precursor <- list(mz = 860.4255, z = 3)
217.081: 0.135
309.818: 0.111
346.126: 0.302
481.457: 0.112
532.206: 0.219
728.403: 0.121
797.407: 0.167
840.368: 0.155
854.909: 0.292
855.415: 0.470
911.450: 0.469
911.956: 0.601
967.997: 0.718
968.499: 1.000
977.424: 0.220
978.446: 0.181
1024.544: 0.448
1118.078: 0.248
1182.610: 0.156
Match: SEEWILLDFGSLIVHC(+57.02)FSAEAR
Conf.: 0.90
Mass error: +0.8 ppm | Bond coverage: 9 of 21 | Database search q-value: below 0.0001 | Protein match: Ribosomal silencing factor RsfS (rsfS, A0A0D8FYF7) | Protein positions: 103-124 | Species: Ferrimicrobium acidiphilum
Annotation:
ion	m/z
b2+	217.081
b3+	346.126
b4+	532.206
y14++	797.407
y7+	840.368
y15++	854.909
y15++ isotope	855.415
y16++	911.450
y16++ isotope	911.956
y17++	967.997
y17++ isotope	968.499
y8+	977.424
y18++	1024.544

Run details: Sample source (organism): Ferrimicrobium acidiphilum DSM 19497. Recorded for this sample: strain: DSM 19497; material: cells. Cleaved with trypsin. Acquisition: HCD on Orbitrap Fusion.